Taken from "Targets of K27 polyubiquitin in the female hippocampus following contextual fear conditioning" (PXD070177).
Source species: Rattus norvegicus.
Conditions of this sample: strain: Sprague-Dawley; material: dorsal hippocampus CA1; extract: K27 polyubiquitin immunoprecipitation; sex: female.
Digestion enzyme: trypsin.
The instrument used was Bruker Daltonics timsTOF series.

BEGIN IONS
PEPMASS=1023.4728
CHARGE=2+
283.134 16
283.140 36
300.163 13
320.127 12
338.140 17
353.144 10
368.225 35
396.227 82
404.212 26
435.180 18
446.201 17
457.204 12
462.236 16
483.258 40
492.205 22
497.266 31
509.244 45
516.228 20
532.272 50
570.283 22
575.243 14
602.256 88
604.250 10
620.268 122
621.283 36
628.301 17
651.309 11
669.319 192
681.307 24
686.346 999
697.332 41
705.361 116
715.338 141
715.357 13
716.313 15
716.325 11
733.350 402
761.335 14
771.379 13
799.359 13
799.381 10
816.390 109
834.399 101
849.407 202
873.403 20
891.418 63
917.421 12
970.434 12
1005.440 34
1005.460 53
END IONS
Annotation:
internal PGQ	283.14
b3-H2O	320.13
b3	338.14
b4	435.18
internal YPGQ	446.20
b5	492.21
b6-H2O	602.26
b6	620.27
b7-H2O	715.34
b7-NH3	716.33
b7	733.35
b8-H2O	816.39
b8	834.40
b9-H2O	873.40
b9	891.42
b10	1005.46
Proposed sequence: SSYPGQITGNM[Oxidation]IC[Carbamidomethyl]VGFLEG
Confidence: 90%
Modified residues: oxidation on M11 and carbamidomethylation on C13
Mass error: +3.7 ppm
Explained intensity: 36%
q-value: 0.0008
Source protein: Trypsin (P00761)
Organism: Sus scrofa
Observed mass: 2044.931 Da
Peptide ends: one end was not made by the enzyme